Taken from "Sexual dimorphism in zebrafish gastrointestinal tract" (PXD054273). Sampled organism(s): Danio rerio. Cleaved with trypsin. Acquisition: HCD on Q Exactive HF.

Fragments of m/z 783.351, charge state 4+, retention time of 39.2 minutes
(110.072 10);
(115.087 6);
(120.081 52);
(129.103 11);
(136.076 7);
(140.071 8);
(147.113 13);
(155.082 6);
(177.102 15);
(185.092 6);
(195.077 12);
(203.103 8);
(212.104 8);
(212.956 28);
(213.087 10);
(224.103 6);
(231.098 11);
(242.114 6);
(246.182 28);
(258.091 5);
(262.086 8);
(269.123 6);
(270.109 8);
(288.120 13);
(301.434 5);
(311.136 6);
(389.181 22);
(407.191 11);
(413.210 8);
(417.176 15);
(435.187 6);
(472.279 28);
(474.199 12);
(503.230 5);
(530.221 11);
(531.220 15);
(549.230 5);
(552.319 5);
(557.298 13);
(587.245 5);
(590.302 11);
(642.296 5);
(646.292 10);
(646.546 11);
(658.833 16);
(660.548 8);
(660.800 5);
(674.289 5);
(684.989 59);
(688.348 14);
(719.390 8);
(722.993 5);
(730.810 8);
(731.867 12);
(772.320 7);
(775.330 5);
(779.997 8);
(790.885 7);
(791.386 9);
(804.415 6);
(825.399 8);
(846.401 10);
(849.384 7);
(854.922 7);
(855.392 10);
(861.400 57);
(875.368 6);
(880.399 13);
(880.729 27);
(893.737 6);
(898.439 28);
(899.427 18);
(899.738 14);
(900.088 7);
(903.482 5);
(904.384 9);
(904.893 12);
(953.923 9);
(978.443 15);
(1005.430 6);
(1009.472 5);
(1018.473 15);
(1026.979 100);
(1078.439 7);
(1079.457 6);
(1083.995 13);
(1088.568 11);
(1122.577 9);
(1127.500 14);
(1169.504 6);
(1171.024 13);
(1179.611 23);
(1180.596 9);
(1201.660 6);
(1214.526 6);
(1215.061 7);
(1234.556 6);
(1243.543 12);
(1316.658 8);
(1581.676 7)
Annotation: 147.113 (y1 +K), 246.182 (y2 +V), 472.279 (y4 +PE), 688.348 (y6 +SE), 825.399 (y7 +H), 413.210 (y7^2), 1122.577 (y10 +PSI), 1179.611 (y11 +G), 590.302 (y11^2), 1316.658 (y12 +H), 658.833 (y12^2), 790.885 (y14^2 +TY), 854.922 (y15^2 +Q), 898.439 (y16^2 +S), 978.443 (y17^2 +C(cam)), 1026.979 (y18^2 +P), 684.989 (y18^3), 1083.995 (y19^2 +N), 722.993 (y19^3), 1127.500 (y20^2 +S), 1171.024 (y21^2 +S), 1214.526 (y22^2 +S), 861.400 (y24^3 +PG), 880.399 (y25^3 +G), 231.098 (b2 +ET), 288.120 (b3 +G), 435.187 (b4 +F), 549.230 (b6 +GG), 646.292 (b7 +P), 1078.439 (b12), 129.103 (y1-18), 846.401 (y15-17^2), 1018.473 (y18-17^2), 1234.556 (y23-17^2), 213.087 (b2-18), 270.109 (b3-18), 417.176 (b4-18), 474.199 (b5-18), 531.220 (b6-18), 772.320 (b9-18), 203.103 (a2), 407.191 (a4), 155.082 (internal GP), 185.092 (internal PS), 212.104 (internal NP), 224.103 (internal PGS-18), 242.114 (internal PGS), 258.091 (internal PC(cam)), 269.123 (internal GGPG), 530.221 (internal PGSSSN), 110.072 (imm H), 120.081 (imm F), 136.076 (imm Y), 791.386 (y14^2 isotope), 880.729 (y25^3 isotope)
Shortlist: {"ETGFGGPGSSSNPC(cam)SQTYHGPSIHSEPEVK": "99%"}
Modifications: carbamidomethylation on C14; Elemental formula: C132H196N38O49S; From protein: Carboxypeptidase A1 (cpa1, Q4VBJ2); Position in protein: 257-286; Neutral mass: 3129.375 Da; Specificity: one end was not made by the enzyme